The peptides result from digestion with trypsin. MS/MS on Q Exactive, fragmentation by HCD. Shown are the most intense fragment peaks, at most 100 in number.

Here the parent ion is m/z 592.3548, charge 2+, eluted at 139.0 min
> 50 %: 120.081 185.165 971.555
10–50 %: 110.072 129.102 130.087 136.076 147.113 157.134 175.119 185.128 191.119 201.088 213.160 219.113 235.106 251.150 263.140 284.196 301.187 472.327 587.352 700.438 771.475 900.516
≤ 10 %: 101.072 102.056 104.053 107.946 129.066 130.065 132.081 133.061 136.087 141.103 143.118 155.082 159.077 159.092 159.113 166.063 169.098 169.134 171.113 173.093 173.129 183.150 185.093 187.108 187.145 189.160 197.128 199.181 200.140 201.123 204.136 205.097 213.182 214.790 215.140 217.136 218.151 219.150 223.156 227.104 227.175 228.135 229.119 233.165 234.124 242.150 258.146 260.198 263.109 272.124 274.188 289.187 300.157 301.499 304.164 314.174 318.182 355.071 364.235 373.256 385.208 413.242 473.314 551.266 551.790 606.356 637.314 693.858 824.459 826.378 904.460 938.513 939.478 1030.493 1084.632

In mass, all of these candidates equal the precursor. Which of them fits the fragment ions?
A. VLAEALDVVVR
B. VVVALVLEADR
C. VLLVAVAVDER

A. Number of matched b and y ions: 13 for A, 2 for B and 5 for C.

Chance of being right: 0.99
Identified fragments:
mz,ion
175.119,y1
274.188,y2
373.256,y3
472.327,y4
587.352,y5
700.438,y6
771.475,y7
900.516,y8
971.555,y9
1084.632,y10
213.160,b2
284.196,b3
413.242,b4
185.165,a2
272.124,AEA internal
300.157,ALD internal
314.174,LAE internal
385.208,LAEA internal
102.056,immonium E